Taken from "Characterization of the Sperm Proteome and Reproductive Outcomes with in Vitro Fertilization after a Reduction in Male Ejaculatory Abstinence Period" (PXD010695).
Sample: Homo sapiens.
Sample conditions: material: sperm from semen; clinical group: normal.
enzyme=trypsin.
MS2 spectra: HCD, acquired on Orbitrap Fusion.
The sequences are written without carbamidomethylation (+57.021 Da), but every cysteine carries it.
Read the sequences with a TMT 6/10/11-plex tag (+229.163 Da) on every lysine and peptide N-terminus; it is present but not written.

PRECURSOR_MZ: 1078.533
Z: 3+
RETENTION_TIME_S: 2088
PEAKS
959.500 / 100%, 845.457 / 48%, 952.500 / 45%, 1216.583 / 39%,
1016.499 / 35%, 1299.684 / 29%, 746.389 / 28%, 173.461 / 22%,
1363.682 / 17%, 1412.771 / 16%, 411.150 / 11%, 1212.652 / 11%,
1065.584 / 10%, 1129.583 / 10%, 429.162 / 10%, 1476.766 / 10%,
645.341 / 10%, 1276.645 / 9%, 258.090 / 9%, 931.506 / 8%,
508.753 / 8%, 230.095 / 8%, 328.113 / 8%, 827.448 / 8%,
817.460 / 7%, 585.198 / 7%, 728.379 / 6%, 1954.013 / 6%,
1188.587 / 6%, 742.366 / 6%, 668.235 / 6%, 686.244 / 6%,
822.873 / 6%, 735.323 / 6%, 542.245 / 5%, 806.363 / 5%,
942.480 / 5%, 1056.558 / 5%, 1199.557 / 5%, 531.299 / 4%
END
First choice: ATENTVNPCPDDTLISFLPLAHM[Oxidation]FER (prob. 99%)
Calculated monoisotopic mass: 3232.5736 Da
Intensity explained: 93%
Backbone bonds with an ion: 14 of 25
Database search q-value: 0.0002
Protein: Long-chain-fatty-acid--CoA ligase 1 (ACSL1, P33121)
Protein positions: 303-328
Species: Homo sapiens
Fragment matches: [(230.095, "internal PC-CO"), (258.090, "internal PC"), (328.113, "internal PDD"), (429.162, "internal PDDT"), (508.753, "y8++"), (531.299, "b3"), (542.245, "internal PDDTL"), (585.198, "internal PCPDD"), (645.341, "b4"), (686.244, "internal PCPDDT"), (728.379, "b5-H2O"), (735.323, "y5"), (742.366, "y6-CH4SO"), (746.389, "b5"), (806.363, "y6"), (817.460, "a6"), (827.448, "b6-H2O"), (845.457, "b6"), (931.506, "a7"), (942.480, "b7-NH3"), (952.500, "y8-CH4SO"), (959.500, "b7"), (1016.499, "y8"), (1056.558, "b8"), (1065.584, "y9-CH4SO"), (1129.583, "y9"), (1188.587, "a9"), (1199.557, "b9-NH3"), (1212.652, "y10-CH4SO"), (1216.583, "b9"), (1276.645, "y10"), (1299.684, "y11-CH4SO"), (1363.682, "y11"), (1412.771, "y12-CH4SO"), (1476.766, "y12"), (1954.013, "y17-CH4SO")]